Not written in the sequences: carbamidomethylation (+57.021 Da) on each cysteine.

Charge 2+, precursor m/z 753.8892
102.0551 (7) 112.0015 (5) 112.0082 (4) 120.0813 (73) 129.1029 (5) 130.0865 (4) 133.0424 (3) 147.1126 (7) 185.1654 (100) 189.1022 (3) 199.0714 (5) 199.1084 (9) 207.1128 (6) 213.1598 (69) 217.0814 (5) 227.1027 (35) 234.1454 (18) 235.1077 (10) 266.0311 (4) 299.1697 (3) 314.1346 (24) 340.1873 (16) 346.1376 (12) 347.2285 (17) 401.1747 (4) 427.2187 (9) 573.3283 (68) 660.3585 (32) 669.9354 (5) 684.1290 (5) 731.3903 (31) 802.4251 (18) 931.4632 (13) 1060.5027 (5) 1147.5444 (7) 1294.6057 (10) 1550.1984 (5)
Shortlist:
  VIFSEEAASPEISK (prob. 0.99)
Modifications: none | Chemical formula: C67H107N15O24 | Theoretical neutral mass: 1505.7613 Da | Precursor error: +1.7 ppm | Stretches of unproven order: V1-I2, P10-E11
Annotated peaks:
* 102.0551 = Imm-E
* 120.0813 = Imm-F
* 129.1029 = y1-H2O
* 130.0865 = y1-NH3
* 147.1126 = y1
* 185.1654 = a2
* 199.0714 = internal SE-H2O
* 199.1084 = internal PE-CO
* 207.1128 = internal FS-CO
* 213.1598 = b2
* 217.0814 = internal SE
* 227.1027 = internal PE
* 234.1454 = y2
* 235.1077 = internal FS
* 314.1346 = internal SPE
* 340.1873 = internal PEI
* 347.2285 = y3
* 427.2187 = internal SPEI
* 573.3283 = y5
* 660.3585 = y6
* 731.3903 = y7
* 802.4251 = y8
* 931.4632 = y9
* 1060.5027 = y10
* 1147.5444 = y11
* 1294.6057 = y12

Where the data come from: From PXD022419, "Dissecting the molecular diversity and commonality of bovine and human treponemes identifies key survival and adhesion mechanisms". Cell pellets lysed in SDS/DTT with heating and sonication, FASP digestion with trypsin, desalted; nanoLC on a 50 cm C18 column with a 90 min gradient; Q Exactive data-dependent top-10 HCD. The sample: organism: Treponema pedis; material: cell pellet. The peptides come from proteins digested with trypsin. Recorded on Q Exactive.